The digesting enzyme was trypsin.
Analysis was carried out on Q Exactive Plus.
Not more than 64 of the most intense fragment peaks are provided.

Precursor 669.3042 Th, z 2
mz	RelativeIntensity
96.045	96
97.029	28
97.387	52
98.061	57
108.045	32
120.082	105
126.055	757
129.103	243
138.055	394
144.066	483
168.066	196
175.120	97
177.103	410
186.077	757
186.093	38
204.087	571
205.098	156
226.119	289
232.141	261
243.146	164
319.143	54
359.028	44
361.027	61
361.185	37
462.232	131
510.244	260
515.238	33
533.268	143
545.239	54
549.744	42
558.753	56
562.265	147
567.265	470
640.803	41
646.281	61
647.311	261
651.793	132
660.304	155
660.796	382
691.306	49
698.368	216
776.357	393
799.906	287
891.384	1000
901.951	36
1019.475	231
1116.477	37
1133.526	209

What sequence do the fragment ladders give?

In neutral form, the 2+ precursor at m/z 669.3042 has a mass of 1336.594 Da.

Reading from the C-terminal end, the y series starts at water plus a proton (19.018):
y1 175.120: +156.102 = R
y2 232.141: +57.021 = G
y3 361.185: +129.044 = E
y4 462.232: +101.047 = T
y5 533.268: +71.036 = A
y6 647.311: +114.043 = N
y7 776.357: +129.046 = E
y8 891.384: +115.027 = D
y9 1019.475: +128.091 = K
y10 1133.526: +114.051 = N
What is left from the last y ion to MH+: 204.08 = a gap that may be F + G, or G + M(+15.99) (this step gives no order)

b ladder as read from the N-terminus, with a proton (1.007) as the base:
b2 205.098: +204.091 = a gap that may be F + G (this step gives no order)
b3 319.143: +114.045 = N
b5 562.265: +243.122 = a gap that may be D + K, or R + S (this step gives no order)
b6 691.306: +129.041 = E

That gives [gap 204.091]NKDENATEGR; these steps do not settle the rest.

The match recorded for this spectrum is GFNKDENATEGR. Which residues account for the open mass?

GF accounts for the 204.091 gap (calc. 204.090).
Total: 1336.601 Da calculated, 1336.594 Da from the precursor.

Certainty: 90%
Peak annotations: 175.120 y1, 232.141 y2, 361.185 y3, 462.232 y4, 533.268 y5, 647.311 y6, 776.357 y7, 891.384 y8, 1019.475 y9, 510.244 y9(2+), 1133.526 y10, 567.265 y10(2+), 640.803 y11(2+), 205.098 b2, 319.143 b3, 562.265 b5, 691.306 b6, 558.753 y10-NH3(2+), 545.239 b5-NH3, 177.103 a2, 660.304 precursor-H2O(2+), 660.796 precursor-NH3(2+), 243.146 int(NK), 120.082 immonium F